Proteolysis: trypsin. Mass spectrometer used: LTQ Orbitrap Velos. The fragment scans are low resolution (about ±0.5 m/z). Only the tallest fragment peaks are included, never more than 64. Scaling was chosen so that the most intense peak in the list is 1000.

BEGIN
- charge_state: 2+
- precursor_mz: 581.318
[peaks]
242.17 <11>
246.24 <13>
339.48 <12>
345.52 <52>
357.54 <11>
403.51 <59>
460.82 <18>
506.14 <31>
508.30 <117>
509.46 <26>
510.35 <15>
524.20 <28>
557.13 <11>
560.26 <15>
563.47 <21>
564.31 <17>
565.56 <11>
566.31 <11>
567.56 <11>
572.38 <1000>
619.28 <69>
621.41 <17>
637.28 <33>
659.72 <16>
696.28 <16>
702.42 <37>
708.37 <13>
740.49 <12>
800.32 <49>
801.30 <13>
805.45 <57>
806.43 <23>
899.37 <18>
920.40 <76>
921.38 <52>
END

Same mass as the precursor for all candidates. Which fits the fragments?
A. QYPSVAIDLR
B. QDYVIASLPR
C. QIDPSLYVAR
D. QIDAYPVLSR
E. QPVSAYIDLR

The answer is C, QIDPSLYVAR. Matches among the b and y ions: 1 for A, 2 for B, 11 for C, 6 for D and 1 for E.

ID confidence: almost certain, 99%
Fragment annotation: {"prec-18^2": 572.38, "y4": 508.30, "y8": 920.40, "y7^2": 403.51, "y7": 805.45, "y8 isotope": 921.38, "b7-17": 800.32, "b6-17": 637.28, "b5-17": 524.20, "y4 isotope": 509.46, "y7 isotope": 806.43, "b7-17 isotope": 801.30}